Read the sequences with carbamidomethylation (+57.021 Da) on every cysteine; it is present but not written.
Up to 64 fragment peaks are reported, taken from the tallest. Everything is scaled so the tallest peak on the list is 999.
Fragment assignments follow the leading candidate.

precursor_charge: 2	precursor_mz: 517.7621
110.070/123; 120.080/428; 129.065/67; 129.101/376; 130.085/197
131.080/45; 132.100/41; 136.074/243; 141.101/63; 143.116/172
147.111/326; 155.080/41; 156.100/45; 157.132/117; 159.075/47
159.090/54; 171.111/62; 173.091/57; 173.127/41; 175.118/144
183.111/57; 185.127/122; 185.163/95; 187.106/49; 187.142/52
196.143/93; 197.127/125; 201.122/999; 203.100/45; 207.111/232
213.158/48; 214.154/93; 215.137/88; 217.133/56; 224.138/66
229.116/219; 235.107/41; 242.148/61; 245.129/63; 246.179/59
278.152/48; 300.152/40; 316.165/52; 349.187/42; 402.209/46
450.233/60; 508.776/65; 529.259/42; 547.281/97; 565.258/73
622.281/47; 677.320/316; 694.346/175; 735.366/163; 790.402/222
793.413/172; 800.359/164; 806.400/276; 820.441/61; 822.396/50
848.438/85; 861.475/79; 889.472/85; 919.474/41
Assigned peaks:
129.101 y(1)-H2O
130.085 y(1)-NH3
147.111 y(1)
201.122 a(2)
229.116 b(2)
242.148 int(IAG)
278.152 y(2)
300.152 b(3)
349.187 y(3)
450.233 y(4)
565.258 y(5)
735.366 y(7)
806.400 y(8)
919.474 y(9)
Putative peptide: DIAGIDTAMK
Estimated probability: 99%
Could also be: none in contention
Mods: none
Calculated monoisotopic mass: 1033.5114 Da
Precursor error: -1.7 ppm
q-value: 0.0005
Precursor neutral mass: 1033.510 Da
Specificity: one end was not made by the enzyme
Order not shown by the fragments: G4-I5

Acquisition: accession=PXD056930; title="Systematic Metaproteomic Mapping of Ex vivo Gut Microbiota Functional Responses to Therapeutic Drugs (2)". Digest: trypsin. Measured on Orbitrap Exploris 480 (HCD).